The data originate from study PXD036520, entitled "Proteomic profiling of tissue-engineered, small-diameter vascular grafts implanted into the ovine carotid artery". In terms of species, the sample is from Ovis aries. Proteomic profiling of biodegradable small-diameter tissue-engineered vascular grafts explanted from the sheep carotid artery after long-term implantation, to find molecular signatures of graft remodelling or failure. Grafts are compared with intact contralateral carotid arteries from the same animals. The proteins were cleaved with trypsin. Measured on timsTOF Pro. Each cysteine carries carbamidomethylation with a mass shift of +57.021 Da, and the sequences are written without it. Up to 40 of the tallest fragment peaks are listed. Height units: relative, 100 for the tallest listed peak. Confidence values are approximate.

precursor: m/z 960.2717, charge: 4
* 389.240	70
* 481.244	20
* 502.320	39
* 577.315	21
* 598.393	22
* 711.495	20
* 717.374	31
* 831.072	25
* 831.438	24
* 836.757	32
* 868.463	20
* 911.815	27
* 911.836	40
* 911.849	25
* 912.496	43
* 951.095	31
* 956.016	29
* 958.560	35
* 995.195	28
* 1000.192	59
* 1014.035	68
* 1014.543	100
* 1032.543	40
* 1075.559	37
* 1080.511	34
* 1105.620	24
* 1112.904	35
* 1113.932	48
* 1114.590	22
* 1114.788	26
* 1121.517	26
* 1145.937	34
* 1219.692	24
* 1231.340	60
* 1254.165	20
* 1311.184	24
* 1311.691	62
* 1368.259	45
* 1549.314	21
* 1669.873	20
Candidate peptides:
1) AKLTISPDYAYGATGHPGIIPPNATLIFDVELLKLE | possible, 60%
Neutral mass: 3837.058 Da
Identified fragments: 389.240 y3, 481.244 int(PPNAT), 502.320 y4, 598.393 y5-NH3, 911.815 b27+++, 956.016 parent-NH3++++, 958.560 y8, 1014.035 b20++, 1014.543 b20++ 13C, 1075.559 y30+++, 1105.620 y9, 1112.904 b32+++, 1254.165 b25++